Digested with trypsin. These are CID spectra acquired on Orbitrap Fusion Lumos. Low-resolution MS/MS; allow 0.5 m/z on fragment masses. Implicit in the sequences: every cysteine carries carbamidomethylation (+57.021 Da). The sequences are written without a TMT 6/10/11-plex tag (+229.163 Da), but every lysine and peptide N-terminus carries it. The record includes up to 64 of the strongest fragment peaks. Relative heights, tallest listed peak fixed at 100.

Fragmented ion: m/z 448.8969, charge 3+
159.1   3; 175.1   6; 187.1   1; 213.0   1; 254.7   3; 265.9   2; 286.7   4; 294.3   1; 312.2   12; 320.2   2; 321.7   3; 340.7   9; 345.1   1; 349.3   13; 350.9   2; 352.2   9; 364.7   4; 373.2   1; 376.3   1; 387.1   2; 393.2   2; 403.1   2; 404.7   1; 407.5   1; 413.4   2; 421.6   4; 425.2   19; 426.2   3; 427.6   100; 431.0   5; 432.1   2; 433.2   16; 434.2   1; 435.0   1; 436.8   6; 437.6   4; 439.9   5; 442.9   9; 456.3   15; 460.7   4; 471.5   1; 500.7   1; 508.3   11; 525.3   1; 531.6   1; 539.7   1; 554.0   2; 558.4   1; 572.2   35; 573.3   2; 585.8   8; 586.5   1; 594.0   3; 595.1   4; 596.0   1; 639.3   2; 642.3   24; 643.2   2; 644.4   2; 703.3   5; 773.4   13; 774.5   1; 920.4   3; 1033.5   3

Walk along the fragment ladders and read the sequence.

The precursor, m/z 448.8969 with charge state 3+, has neutral mass 1343.669 Da.

y-ion ladder, read starting at the C-terminus, from H2O plus a proton (19.018):
y1 175.1: +156.1 = R
y2 312.2: +137.1 = H
y3 425.2: +113.0 = L/I
y4 572.2: +147.0 = a mass that would fit F, or M(+15.99)
y5 703.3: +131.1 = M
MH+ exceeds the last y ion by 641.4, corresponding to residues not identified by this step

Starting from a proton (1.007), the b series reads from the N-terminus:
b2 456.3: +455.3 = possibly E + P, or L/I + L/I, after taking off the terminal +229.16 (order not shown)
b3 642.3: +186.0 = W
b4 773.4: +131.1 = M
b5 920.4: +147.0 = a mass that would fit F, or M(+15.99)
b6 1033.5: +113.1 = L/I
Between the last b ion and the whole peptide (MH+ - H2O): 293.2 = possibly H + R (order not shown)

Partial sequence: [455.3]WM[147.0]LHR. Mass does not tell L from I, so L stands for either.

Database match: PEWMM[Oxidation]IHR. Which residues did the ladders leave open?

[TMT6plex]-PE weighs 455.258, for the gap of 455.3.
M[Oxidation] weighs 147.035, for the gap of 147.0.
The whole peptide comes to 1343.668 Da, against 1343.669 measured.

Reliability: 0.99
What each peak is:
159.1  immonium W
175.1  y1
286.7  y4(2+)
312.2  y2
352.2  y5(2+)
387.1  b4(2+)
425.2  y3
426.2  y3 isotope
442.9  precursor-H2O(3+)
456.3  b2
460.7  b5(2+)
508.3  b6-H2O(2+)
572.2  y4
573.3  y4 isotope
585.8  b7(2+)
642.3  b3
643.2  b3 isotope
703.3  y5
773.4  b4
774.5  b4 isotope
920.4  b5
1033.5  b6